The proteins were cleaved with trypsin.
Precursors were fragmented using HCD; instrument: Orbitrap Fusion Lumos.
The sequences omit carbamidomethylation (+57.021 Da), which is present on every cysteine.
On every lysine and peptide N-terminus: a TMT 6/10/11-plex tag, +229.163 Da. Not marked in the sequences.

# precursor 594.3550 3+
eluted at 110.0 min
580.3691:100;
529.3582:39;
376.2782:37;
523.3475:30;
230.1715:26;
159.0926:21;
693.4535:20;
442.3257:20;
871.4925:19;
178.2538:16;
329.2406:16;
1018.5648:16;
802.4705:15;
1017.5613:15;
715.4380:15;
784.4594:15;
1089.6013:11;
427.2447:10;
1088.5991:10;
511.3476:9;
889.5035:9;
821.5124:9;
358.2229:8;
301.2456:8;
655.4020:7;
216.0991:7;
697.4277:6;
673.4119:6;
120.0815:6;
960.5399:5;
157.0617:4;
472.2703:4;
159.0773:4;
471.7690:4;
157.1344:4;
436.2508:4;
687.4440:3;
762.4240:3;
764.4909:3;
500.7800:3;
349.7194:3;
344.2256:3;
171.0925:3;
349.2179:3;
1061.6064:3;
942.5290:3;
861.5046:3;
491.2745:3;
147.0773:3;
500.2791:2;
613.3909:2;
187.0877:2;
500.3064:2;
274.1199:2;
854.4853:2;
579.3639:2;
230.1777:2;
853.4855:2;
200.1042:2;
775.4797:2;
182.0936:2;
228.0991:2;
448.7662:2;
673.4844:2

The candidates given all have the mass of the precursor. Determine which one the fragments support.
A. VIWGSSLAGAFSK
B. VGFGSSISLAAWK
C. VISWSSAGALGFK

(C)
Number of matched b and y ions: 3 for A, 2 for B and 15 for C.

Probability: 0.99
Peak annotations:
580.3691 → y3
529.3582 → b3
376.2782 → y1
523.3475 → y2
230.1715 → intact tag
159.0926 → immonium W
693.4535 → y4
442.3257 → b2
871.4925 → b6-H2O
329.2406 → b1
1018.5648 → b8 isotope
802.4705 → b5
1017.5613 → b8
715.4380 → b4
784.4594 → b5-H2O
1089.6013 → b9 isotope
1088.5991 → b9
511.3476 → b3-H2O
889.5035 → b6
821.5124 → y6
301.2456 → a1
216.0991 → internal SAG
697.4277 → b4-H2O
120.0815 → immonium F
960.5399 → b7
159.0773 → internal SA
687.4440 → a4
764.4909 → y5
942.5290 → b7-H2O
861.5046 → a6
274.1199 → internal SW
200.1042 → internal AGA